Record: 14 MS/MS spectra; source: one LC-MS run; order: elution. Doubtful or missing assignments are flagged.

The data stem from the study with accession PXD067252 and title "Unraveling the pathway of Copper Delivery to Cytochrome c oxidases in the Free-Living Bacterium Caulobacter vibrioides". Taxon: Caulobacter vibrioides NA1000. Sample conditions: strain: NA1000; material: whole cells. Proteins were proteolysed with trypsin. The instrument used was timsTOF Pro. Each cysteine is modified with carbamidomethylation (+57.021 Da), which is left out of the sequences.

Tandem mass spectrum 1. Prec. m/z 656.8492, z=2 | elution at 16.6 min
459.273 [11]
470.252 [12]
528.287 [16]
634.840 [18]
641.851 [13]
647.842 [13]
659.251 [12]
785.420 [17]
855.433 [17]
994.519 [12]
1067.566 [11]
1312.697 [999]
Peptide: SLTRPTEGPQAR (90%)
PTMs: none
Monoisotopic mass: 1311.6895 Da
Intensity explained: 95%
Measured neutral mass: 1311.684 Da
Interpreted peaks: y(5) = 528.287, y(8) +PTE = 855.433, b(7) = 785.420, b(9)²⁺ +GP = 470.252, b(10) +Q = 1067.566, y(9)-NH3 = 994.519, p-H2O²⁺ = 647.842, p = 1312.697

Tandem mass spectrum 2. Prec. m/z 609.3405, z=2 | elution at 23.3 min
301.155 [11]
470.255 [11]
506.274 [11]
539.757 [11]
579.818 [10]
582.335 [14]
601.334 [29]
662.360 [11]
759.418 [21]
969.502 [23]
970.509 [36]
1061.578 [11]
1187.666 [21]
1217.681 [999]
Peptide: RGSPAIIQGYR (60%)
Measured neutral mass: 1216.666 Da
Interpreted peaks: y(10) = 1061.578, b(6) = 582.335, p = 1217.681

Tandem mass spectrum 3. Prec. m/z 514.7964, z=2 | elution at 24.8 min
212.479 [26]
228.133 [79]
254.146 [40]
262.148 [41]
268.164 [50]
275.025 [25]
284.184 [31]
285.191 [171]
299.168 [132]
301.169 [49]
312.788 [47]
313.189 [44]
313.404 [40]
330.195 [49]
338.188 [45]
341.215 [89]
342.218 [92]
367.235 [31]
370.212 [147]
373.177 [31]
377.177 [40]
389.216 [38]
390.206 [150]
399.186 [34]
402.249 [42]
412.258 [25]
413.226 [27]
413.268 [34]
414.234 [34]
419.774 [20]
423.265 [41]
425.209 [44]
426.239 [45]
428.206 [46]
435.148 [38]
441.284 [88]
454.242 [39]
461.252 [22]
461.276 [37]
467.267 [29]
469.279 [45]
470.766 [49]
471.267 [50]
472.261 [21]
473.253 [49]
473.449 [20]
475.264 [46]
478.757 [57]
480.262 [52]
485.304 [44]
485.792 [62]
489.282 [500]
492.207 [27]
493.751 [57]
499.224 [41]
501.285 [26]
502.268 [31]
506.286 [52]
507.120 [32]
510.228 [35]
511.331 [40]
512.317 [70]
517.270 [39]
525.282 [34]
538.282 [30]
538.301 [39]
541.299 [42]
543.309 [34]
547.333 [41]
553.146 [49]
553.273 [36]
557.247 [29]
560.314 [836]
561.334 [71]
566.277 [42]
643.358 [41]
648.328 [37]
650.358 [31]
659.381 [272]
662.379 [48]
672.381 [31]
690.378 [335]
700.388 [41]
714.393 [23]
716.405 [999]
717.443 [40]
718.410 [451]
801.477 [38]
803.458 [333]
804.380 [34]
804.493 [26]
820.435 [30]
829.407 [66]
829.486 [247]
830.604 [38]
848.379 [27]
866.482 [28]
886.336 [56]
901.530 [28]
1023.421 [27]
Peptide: AGALGVAVSQR (99%)
PTMs: none
Monoisotopic mass: 1027.5774 Da
Intensity explained: 47%
Measured neutral mass: 1027.578 Da
Interpreted peaks: y(3) +SQR = 390.206, y(4) +V = 489.282, y(5) +A = 560.314, y(6) +V = 659.381, y(6)²⁺ = 330.195, y(7) +G = 716.405, y(8) +L = 829.486, b(4) = 313.189, b(5) +G = 370.212, b(6) +V = 469.279, y(3)-NH3 = 373.177, y(4)-H2O = 471.267, y(10)-NH3²⁺ = 470.766, a(4) = 285.191, a(6) = 441.284, p-NH3²⁺ = 506.286, int. GVA = 228.133
Likely also present: SHLSLIDSR (2+, m/z 514.28): y(3) = 377.177, b(5) = 538.301, y(6) = 690.378, y(7) = 803.458

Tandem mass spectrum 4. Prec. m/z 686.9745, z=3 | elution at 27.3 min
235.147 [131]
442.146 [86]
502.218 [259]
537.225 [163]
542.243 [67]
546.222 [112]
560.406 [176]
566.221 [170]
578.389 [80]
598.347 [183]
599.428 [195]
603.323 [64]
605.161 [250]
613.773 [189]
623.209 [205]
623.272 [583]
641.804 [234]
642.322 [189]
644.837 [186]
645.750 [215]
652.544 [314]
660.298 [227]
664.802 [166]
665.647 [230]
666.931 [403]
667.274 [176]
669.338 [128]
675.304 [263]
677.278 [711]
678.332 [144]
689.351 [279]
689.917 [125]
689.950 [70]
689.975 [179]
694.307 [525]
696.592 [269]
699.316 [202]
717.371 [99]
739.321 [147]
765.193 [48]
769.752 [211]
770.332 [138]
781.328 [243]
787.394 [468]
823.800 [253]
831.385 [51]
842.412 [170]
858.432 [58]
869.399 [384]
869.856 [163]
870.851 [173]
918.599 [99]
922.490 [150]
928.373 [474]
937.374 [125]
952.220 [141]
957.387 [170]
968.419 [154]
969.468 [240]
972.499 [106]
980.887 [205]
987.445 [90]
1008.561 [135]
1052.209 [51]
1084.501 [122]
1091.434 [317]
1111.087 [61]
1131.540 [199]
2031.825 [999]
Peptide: DGKPQDEVVYM(+15.99)SAMEESK (90%)
PTMs: oxidation on M11
Monoisotopic mass: 2057.8922 Da
Intensity explained: 24%
Measured neutral mass: 2057.902 Da
Interpreted peaks: y(5) = 623.272, y(6) +A = 694.307, y(8) +M(+15.99)S = 928.373, y(9) +Y = 1091.434, y(9)²⁺ = 546.222, b(7) = 770.332, b(8) +V = 869.399, b(10) +VY = 1131.540, y(6)-NH3 = 677.278

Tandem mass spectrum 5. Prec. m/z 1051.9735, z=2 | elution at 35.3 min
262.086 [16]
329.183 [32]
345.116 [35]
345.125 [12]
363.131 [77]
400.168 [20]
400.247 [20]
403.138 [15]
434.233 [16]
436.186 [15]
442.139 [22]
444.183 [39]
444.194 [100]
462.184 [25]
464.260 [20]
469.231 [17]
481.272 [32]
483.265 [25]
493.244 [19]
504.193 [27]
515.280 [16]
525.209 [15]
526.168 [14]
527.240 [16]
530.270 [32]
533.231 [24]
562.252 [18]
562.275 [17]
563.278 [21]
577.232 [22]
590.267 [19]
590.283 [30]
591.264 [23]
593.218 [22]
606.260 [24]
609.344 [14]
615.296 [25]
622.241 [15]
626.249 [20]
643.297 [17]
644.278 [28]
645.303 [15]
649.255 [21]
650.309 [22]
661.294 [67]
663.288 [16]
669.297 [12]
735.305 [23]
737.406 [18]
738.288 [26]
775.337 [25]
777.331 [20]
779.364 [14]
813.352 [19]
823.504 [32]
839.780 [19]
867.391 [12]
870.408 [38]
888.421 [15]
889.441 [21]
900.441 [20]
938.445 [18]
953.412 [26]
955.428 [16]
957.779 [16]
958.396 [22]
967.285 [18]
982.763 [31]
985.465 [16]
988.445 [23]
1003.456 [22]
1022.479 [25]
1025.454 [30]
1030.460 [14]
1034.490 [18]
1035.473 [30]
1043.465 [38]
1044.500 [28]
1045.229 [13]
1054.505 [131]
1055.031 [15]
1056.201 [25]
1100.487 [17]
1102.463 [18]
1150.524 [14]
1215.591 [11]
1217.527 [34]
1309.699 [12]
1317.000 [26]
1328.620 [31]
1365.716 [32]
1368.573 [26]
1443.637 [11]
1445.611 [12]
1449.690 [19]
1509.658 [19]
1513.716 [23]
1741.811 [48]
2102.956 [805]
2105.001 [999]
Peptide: TCTVQANLDFSSEADM(+15.99)VAK (99%)
PTMs: oxidation on M16
Monoisotopic mass: 2101.9296 Da
Intensity explained: 16%
Measured neutral mass: 2101.932 Da
Interpreted peaks: y(4) = 464.260, y(6) +AD = 650.309, y(7) +E = 779.364, y(9) +SS = 953.412, y(10) +F = 1100.487, y(12) +LD = 1328.620, b(2) +TC = 262.086, b(3) +T = 363.131, b(5) +VQ = 590.267, b(6) +A = 661.294, b(7) +N = 775.337, b(8) +L = 888.421, b(9) +D = 1003.456, b(10) +F = 1150.524, y(5)-CH4SO = 515.280, y(5)-NH3 = 562.252, y(14)-CH4SO = 1449.690, b(3)-H2O = 345.125, b(4)-H2O = 444.194, b(6)-H2O = 643.297, b(6)-NH3 = 644.278, b(8)-H2O = 870.408, p-NH3²⁺ = 1043.465

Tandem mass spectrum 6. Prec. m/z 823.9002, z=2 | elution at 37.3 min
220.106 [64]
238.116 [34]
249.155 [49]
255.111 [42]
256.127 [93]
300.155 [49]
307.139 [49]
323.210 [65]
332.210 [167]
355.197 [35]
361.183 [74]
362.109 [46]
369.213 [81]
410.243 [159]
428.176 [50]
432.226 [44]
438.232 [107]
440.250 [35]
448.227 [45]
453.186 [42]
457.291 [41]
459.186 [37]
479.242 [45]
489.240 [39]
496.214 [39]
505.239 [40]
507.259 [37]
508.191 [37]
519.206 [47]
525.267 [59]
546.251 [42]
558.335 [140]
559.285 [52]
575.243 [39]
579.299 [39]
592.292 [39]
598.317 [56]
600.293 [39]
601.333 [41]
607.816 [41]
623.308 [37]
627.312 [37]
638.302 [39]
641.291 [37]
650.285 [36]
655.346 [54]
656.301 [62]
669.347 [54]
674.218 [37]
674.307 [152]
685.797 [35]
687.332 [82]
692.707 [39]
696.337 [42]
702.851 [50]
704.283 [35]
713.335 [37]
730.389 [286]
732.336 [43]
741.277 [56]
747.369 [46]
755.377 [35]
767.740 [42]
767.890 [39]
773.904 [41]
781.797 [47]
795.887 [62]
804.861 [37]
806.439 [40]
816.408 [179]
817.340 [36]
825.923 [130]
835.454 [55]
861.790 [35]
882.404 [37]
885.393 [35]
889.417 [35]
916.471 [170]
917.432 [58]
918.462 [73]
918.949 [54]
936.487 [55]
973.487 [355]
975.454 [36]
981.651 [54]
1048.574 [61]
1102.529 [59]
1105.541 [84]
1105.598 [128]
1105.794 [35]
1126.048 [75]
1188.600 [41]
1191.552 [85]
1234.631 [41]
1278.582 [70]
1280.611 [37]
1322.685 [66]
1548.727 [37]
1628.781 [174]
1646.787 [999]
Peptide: GPTLSSMGWGDQVGVR (90%)
PTMs: none
Monoisotopic mass: 1645.7882 Da
Intensity explained: 41%
Measured neutral mass: 1645.786 Da
Interpreted peaks: y(5) = 558.335, y(7) +GD = 730.389, y(8) +W = 916.471, y(9) +G = 973.487, y(11) +SM = 1191.552, y(12) +S = 1278.582, y(13)²⁺ +L = 696.337, b(3) +GPT = 256.127, b(4) +L = 369.213, b(7) +SSM = 674.307, b(9) +GW = 917.432, y(6)-H2O = 655.346, y(13)-H2O²⁺ = 687.332, b(3)-H2O = 238.116, b(5)-H2O = 438.232, b(6)-H2O = 525.267, b(7)-H2O = 656.301, b(8)-H2O = 713.335, a(9) = 889.417, p = 1646.787

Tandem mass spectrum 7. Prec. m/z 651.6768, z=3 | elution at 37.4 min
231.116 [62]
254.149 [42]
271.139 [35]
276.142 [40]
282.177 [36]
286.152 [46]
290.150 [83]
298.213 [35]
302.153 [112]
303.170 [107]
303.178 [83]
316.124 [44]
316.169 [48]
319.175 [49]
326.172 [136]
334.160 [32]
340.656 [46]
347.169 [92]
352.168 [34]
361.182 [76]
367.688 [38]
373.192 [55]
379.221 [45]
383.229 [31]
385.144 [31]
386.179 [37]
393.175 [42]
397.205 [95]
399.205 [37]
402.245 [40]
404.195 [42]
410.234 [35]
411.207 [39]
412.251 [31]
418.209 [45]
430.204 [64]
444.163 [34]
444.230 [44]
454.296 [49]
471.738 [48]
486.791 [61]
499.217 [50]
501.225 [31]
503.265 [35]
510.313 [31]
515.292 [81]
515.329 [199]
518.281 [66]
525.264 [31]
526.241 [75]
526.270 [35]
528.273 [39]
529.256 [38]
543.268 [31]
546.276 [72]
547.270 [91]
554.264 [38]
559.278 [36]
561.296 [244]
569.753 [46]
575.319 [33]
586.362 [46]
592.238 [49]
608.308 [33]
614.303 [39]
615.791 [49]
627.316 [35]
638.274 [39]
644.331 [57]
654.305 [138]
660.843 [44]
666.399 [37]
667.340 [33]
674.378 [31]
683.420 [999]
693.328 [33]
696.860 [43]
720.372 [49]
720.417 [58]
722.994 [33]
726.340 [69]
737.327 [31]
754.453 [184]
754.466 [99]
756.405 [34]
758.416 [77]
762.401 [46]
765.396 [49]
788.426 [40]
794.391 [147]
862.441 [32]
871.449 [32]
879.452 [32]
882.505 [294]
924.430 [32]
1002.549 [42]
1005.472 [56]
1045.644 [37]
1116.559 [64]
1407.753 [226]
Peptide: GFAAAGAPLDAEQAPALVQR (99%)
PTMs: none
Monoisotopic mass: 1952.0116 Da
Intensity explained: 42%
Measured neutral mass: 1952.009 Da
Interpreted peaks: y(2) +QR = 303.178, y(3) +V = 402.245, y(4) +L = 515.329, y(5) +A = 586.362, y(6) +P = 683.420, y(7) +A = 754.453, y(8) +Q = 882.505, y(13) = 1407.753, b(4) = 347.169, b(5) +A = 418.209, b(7) +GA = 546.276, b(9) +PL = 756.405, y(2)-NH3 = 286.152, y(6)-NH3 = 666.399, a(4) = 319.175, int. AAAG = 271.139, int. FAA = 290.150, int. PLD = 326.172, int. APLD = 397.205, int. PLDAEQ = 654.305

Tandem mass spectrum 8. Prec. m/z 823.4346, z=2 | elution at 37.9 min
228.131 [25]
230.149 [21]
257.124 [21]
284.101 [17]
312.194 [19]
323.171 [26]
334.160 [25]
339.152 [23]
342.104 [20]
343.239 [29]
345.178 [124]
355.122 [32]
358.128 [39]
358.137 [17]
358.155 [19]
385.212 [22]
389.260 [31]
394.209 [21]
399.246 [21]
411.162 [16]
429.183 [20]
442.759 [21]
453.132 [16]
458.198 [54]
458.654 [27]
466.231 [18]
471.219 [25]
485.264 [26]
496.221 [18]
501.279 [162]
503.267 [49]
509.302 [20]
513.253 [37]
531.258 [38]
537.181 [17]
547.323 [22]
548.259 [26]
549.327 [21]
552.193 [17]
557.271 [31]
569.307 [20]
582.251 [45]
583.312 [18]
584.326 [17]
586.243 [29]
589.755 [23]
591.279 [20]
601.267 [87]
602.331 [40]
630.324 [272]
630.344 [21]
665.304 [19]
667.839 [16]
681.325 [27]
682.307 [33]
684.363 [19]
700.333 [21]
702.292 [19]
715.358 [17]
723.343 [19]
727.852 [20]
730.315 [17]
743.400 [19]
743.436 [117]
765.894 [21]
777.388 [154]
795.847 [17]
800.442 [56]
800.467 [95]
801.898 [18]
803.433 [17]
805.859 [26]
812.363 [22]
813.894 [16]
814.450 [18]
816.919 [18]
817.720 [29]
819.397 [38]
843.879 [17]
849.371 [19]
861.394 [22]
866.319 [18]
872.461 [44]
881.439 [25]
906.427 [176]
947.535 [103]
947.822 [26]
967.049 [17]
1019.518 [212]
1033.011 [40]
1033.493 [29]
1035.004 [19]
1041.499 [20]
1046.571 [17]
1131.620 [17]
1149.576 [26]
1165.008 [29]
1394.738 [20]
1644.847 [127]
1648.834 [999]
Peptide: INNEEVFGPVASTIR (90%)
PTMs: none
Monoisotopic mass: 1644.8471 Da
Intensity explained: 10%
Measured neutral mass: 1644.855 Da
Interpreted peaks: y(5) = 547.323, y(7) +PV = 743.436, y(8) +G = 800.467, y(9) +F = 947.535, b(2) +IN = 228.131, b(4) +NE = 471.219, b(5)-H2O = 582.251, b(6)-H2O = 681.325, b(6)-NH3 = 682.307

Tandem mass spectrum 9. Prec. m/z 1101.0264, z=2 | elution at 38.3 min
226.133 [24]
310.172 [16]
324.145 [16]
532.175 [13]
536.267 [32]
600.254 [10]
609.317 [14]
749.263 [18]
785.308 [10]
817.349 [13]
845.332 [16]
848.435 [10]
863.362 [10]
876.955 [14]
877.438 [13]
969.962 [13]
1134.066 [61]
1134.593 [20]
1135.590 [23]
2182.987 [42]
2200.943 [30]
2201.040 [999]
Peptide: FDADGNEISDFVLNKPEYK (90%)
PTMs: none
Monoisotopic mass: 2200.0324 Da
Intensity explained: 7%
Measured neutral mass: 2200.038 Da
Interpreted peaks: y(2) +YK = 310.172, y(4) +PE = 536.267, y(14)²⁺ = 848.435, y(17)²⁺ +ADG = 969.962, b(7) = 749.263, b(8)-NH3 = 845.332

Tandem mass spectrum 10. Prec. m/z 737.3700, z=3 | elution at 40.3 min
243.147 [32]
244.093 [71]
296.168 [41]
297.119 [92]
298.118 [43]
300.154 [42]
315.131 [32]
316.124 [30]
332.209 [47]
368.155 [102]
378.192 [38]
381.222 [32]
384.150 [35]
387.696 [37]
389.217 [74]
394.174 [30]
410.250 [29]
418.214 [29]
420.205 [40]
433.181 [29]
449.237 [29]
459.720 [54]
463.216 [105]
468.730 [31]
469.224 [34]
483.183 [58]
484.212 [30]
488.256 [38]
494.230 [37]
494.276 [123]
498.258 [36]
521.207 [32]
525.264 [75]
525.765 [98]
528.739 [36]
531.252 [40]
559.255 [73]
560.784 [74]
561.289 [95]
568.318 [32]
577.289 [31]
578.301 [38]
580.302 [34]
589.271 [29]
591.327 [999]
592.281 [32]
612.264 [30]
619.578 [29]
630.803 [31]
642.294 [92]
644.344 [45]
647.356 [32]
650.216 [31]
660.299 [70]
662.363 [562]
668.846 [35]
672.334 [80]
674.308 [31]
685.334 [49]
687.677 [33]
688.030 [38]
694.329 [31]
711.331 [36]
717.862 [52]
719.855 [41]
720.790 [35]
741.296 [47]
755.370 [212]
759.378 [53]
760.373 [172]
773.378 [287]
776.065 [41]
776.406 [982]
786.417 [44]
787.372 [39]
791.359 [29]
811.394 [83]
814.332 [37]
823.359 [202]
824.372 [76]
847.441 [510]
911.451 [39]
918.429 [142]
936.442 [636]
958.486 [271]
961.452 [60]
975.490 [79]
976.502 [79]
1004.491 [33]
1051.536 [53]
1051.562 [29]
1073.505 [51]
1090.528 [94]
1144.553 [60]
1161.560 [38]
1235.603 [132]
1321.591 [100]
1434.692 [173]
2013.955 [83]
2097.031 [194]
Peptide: LPQADFTYLADQANAPYGVR (99%)
PTMs: none
Monoisotopic mass: 2209.0804 Da
Intensity explained: 65%
Measured neutral mass: 2209.088 Da
Interpreted peaks: y(4) = 494.276, y(5) +P = 591.327, y(5)²⁺ = 296.168, y(6) +A = 662.363, y(7) +N = 776.406, y(8) +A = 847.441, y(9) +Q = 975.490, y(9)²⁺ = 488.256, y(10) +D = 1090.528, y(11) +A = 1161.560, y(19) = 2097.031, b(5) = 525.264, b(6) +F = 672.334, b(7) +T = 773.378, b(8) +Y = 936.442, b(11) +LAD = 1235.603, b(13) +QA = 1434.692, y(7)-NH3 = 759.378, y(9)-NH3 = 958.486, y(10)-NH3 = 1073.505, y(11)-NH3 = 1144.553, b(7)-H2O = 755.370, b(8)-H2O = 918.429, a(6) = 644.344, int. DQ = 244.093, int. LAD = 300.154, int. QAD = 315.131, int. TYLA = 449.237, int. YLAD = 463.216, int. PQADF = 559.255, int. PQADFT = 660.299, y(9) M+1 = 976.502

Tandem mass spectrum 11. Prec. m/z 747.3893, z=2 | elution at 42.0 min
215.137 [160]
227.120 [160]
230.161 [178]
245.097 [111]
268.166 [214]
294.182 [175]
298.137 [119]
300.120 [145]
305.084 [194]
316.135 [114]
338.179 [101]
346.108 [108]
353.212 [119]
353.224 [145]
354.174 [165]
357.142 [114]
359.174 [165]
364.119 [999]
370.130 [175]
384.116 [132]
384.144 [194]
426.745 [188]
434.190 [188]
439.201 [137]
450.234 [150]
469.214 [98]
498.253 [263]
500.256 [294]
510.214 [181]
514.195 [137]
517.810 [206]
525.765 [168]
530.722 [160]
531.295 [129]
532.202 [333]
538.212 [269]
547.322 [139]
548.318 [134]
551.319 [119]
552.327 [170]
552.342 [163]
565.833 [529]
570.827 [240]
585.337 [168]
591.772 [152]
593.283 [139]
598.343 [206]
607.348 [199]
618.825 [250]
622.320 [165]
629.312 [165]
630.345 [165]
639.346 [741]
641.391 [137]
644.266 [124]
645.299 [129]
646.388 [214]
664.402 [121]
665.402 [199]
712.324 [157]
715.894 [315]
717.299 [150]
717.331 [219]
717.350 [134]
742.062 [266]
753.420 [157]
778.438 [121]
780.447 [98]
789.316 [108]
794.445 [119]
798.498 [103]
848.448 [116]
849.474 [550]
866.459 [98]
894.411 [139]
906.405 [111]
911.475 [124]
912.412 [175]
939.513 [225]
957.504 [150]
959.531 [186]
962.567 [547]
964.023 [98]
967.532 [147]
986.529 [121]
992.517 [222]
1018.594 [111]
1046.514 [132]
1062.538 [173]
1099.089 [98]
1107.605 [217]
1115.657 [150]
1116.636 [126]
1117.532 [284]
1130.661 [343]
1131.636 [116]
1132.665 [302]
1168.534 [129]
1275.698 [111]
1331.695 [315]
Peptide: SEM(+15.99)PALANLFGTVK (99%)
PTMs: oxidation on M3
Monoisotopic mass: 1492.7596 Da
Intensity explained: 29%
Measured neutral mass: 1492.764 Da
Interpreted peaks: y(5) = 551.319, y(6) +L = 664.402, y(7) +N = 778.438, y(8) +A = 849.474, y(9) +L = 962.567, y(11) +PA = 1130.661, y(11)²⁺ = 565.833, y(12)²⁺ +M(+15.99) = 639.346, b(3) +SEM(+15.99) = 364.119, b(5) +PA = 532.202, b(6) +L = 645.299, y(6)-H2O = 646.388, y(12)-CH4SO²⁺ = 607.348, y(12)-H2O²⁺ = 630.345, b(3)-CH4SO = 300.120, b(3)-H2O = 346.108, b(5)-H2O = 514.195, int. M(+15.99)PA = 316.135

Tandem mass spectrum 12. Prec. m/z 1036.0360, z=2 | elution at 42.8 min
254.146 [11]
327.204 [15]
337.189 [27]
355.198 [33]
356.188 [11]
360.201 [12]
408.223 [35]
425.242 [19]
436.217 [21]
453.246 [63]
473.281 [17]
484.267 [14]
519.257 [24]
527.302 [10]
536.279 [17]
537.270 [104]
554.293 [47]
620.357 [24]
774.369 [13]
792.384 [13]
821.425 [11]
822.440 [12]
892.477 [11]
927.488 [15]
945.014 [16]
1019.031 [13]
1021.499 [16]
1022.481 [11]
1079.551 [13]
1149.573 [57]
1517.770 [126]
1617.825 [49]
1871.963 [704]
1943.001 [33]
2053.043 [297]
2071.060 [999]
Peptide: QAPGVTPSALQEASNFLNAR (99%)
PTMs: none
Monoisotopic mass: 2070.0494 Da
Intensity explained: 80%
Measured neutral mass: 2070.057 Da
Interpreted peaks: y(3) +NAR = 360.201, y(4) +L = 473.281, y(5) +F = 620.357, y(7) +SN = 821.425, y(8) +A = 892.477, y(9) +E = 1021.499, y(10) +Q = 1149.573, y(14) = 1517.770, y(18) = 1871.963, y(19) +A = 1943.001, b(5) = 453.246, b(6) +T = 554.293, y(18)-H2O²⁺ = 927.488, b(5)-NH3 = 436.217, b(6)-H2O = 536.279, b(6)-NH3 = 537.270, b(9)-NH3 = 792.384, p = 2071.060, int. PGVT = 355.198

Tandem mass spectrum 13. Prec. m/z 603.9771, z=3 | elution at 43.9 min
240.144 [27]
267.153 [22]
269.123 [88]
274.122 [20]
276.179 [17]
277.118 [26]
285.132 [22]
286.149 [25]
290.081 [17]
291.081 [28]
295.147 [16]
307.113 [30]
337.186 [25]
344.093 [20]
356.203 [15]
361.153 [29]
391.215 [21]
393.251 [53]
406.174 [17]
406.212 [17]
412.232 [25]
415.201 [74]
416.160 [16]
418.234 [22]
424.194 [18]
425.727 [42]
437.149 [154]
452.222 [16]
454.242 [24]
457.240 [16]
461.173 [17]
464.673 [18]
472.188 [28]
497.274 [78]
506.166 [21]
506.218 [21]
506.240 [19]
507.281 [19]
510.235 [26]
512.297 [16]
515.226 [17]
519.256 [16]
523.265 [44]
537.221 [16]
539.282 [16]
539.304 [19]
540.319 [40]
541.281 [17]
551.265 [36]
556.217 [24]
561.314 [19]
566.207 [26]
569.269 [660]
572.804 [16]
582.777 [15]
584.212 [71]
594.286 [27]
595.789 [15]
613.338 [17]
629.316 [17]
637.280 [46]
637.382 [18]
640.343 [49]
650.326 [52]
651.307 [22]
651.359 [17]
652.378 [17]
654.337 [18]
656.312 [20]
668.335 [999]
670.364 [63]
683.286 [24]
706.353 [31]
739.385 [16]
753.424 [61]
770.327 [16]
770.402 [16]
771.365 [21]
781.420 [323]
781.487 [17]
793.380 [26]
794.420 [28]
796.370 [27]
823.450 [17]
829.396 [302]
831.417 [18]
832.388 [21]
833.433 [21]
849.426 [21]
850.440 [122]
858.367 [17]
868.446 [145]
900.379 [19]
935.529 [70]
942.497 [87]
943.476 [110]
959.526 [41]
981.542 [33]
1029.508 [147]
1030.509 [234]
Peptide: ERPADVISLCEFFVK (99%)
PTMs: only the fixed ones
Monoisotopic mass: 1808.9131 Da
Intensity explained: 63%
Measured neutral mass: 1808.909 Da
Interpreted peaks: y(3) +FVK = 393.251, y(4) +F = 540.319, y(6) +CE = 829.396, y(6)²⁺ = 415.201, y(8) +SL = 1029.508, b(2) +ER = 286.149, b(4) +PA = 454.242, b(5) +D = 569.269, b(6) +V = 668.335, b(7) +I = 781.420, b(7)²⁺ = 391.215, b(8) +S = 868.446, b(9) +L = 981.542, y(5)-H2O = 651.359, b(2)-NH3 = 269.123, b(5)-H2O = 551.265, b(6)-H2O = 650.326, b(6)-NH3 = 651.307, b(8)-H2O = 850.440, b(8)-H2O²⁺ = 425.727, a(6) = 640.343, a(7) = 753.424, int. LC = 274.122, int. EF = 277.118, int. CE = 290.081, int. FF = 295.147, int. SLC = 361.153, int. CEF = 437.149

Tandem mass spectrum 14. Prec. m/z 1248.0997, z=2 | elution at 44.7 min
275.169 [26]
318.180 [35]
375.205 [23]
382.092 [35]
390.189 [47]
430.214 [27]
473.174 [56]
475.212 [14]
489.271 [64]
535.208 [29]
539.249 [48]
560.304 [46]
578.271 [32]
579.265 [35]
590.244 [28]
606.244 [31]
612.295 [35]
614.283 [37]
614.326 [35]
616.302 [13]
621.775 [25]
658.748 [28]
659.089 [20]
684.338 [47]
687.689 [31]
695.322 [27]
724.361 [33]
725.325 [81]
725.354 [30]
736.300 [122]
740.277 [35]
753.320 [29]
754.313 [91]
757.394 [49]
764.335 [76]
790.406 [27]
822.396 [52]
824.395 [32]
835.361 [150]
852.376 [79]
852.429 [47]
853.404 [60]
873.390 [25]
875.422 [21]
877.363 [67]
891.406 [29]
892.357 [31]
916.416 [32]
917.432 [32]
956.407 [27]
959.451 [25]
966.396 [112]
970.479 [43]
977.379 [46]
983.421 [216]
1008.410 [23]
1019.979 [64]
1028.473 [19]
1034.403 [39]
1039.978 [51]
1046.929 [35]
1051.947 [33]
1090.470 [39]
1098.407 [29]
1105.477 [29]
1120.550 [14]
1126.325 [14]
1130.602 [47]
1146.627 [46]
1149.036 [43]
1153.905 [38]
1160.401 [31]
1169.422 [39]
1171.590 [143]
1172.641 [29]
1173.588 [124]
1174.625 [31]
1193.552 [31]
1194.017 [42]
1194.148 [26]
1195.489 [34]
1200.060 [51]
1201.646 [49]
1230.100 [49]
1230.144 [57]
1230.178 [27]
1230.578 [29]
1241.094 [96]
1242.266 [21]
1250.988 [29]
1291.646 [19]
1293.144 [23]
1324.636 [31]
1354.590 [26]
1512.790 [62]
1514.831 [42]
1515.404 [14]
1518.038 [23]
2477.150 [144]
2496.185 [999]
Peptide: QNYEAFVMPLMPGTQEVAVDQK (90%)
PTMs: none
Monoisotopic mass: 2494.1872 Da
Intensity explained: 25%
Measured neutral mass: 2494.185 Da
Interpreted peaks: y(2) +QK = 275.169, y(3) +D = 390.189, y(4) +V = 489.271, y(5) +A = 560.304, y(11) = 1171.590, y(14) +PLM = 1512.790, y(15)²⁺ +M = 822.396, b(4) = 535.208, b(5) +A = 606.244, b(6) +F = 753.320, b(7) +V = 852.376, b(8) +M = 983.421, b(10) +PL = 1193.552, b(6)-NH3 = 736.300, b(7)-NH3 = 835.361, b(8)-NH3 = 966.396, a(6) = 725.325, int. AFV = 318.180, int. PGTQEV = 612.295